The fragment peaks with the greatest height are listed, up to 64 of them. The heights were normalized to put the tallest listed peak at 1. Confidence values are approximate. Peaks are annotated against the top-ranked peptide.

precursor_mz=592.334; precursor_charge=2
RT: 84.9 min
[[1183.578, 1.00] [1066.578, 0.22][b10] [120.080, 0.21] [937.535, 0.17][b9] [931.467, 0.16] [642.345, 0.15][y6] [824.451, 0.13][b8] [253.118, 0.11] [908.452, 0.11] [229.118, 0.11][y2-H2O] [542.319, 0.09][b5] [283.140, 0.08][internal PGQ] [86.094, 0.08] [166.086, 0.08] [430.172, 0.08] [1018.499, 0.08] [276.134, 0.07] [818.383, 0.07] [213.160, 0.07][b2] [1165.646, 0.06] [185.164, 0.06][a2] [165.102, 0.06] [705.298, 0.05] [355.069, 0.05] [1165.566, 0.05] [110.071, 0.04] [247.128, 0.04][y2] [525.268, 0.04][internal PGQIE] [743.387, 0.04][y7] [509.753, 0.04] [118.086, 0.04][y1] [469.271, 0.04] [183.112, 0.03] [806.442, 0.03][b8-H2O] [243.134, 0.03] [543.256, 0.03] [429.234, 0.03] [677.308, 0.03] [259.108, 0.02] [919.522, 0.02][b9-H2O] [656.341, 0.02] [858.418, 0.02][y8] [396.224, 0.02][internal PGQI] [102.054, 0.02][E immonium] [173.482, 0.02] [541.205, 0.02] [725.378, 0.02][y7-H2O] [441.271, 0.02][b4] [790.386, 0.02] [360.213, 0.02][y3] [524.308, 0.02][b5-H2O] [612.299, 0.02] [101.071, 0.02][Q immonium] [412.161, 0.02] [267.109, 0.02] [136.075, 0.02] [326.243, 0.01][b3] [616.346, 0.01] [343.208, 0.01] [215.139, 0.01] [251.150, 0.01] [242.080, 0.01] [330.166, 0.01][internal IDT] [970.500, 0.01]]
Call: VLIDTPGQIEV
Confidence: very high
Lower-ranked matches: none found
Modified residues: none | Theoretical neutral mass: 1182.6496 Da | Bond coverage: 7 of 10 | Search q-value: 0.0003 | Organism: Homo sapiens

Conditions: The material is from Homo sapiens. The sample: run type: fraction series; strain: SK-N-MC expressing HLA-A*02:01; material: cells; health: Ewing sarcoma; treatment: untreated; extract: HLA class I peptides (bb7.2 immunoprecipitation); fraction: 3. Prep note: protease digestion skipped. Recorded on Orbitrap Fusion.